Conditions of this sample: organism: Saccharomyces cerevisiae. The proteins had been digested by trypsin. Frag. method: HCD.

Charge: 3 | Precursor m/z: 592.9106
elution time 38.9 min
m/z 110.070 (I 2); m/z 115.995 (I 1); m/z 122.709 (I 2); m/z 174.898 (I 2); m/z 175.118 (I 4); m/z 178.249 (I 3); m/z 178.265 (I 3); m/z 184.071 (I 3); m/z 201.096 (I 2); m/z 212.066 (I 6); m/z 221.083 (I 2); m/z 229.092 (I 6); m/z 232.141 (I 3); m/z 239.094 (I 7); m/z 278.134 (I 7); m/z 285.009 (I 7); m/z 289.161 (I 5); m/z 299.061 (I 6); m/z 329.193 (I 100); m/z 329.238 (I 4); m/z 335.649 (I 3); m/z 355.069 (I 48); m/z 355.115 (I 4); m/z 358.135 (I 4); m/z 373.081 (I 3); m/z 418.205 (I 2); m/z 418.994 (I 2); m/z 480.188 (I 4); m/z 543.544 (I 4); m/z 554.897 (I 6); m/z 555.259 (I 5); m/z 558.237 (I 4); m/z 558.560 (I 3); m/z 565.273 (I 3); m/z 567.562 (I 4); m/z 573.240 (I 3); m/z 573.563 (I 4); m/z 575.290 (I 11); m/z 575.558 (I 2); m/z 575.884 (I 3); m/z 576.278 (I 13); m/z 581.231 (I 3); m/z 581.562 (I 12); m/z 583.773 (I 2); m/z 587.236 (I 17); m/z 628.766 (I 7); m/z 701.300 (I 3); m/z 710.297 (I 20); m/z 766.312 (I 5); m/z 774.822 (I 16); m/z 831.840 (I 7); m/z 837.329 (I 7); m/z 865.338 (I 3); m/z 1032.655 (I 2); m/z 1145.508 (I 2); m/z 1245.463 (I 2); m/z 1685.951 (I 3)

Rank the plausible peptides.
NNEYGRDEEDHENR
ID confidence: very high

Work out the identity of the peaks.
imm H 110.070
y1 175.118
a2 201.096
b2-NH3 212.066
b2 229.092
y4++ 278.134
y2 289.161
y5++ 335.649
b3 358.135
y3 418.205
y13+++ 554.897
y4 555.259
precursor-NH3+++ 587.236
y10++ 628.766
y11++ 710.297
y12-NH3++ 766.312
y12++ 774.822
y13++ 831.840